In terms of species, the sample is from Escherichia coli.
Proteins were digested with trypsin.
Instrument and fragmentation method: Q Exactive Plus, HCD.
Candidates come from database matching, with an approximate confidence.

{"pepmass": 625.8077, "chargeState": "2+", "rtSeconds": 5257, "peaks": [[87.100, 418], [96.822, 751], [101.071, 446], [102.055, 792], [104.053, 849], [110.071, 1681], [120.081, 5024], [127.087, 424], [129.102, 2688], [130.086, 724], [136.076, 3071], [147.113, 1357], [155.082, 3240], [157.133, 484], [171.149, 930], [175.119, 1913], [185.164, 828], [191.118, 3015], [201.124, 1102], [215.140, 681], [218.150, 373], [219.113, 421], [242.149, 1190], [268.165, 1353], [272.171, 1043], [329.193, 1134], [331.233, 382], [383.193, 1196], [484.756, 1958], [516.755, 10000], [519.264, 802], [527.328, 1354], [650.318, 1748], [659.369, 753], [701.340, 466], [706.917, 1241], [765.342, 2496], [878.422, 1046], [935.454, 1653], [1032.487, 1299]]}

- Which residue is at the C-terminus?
  Lysine, symbol K.

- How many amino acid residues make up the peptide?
  12 amino acid residues.

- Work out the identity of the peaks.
  147.113 -> y1 +K; 218.150 -> y2 +A; 331.233 -> y3 +L; 650.318 -> y6 +GM[Oxidation]D; 765.342 -> y7 +N[Deamidated]; 878.422 -> y8 +L; 935.454 -> y9 +G; 516.755 -> y10++ +P; 219.113 -> b2 +AF; 129.102 -> y1-H2O; 130.086 -> y1-NH3; 201.124 -> y2-NH3; 484.756 -> y10-CH4SO++; 191.118 -> a2; 127.087 -> int PG-CO; 155.082 -> int PG; 268.165 -> int PGL; 383.193 -> int PGLN[Deamidated]; 104.053 -> Imm-M; 120.081 -> Imm-F

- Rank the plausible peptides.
  1. AFPGLN[Deamidated]GM[Oxidation]DLAK (99%)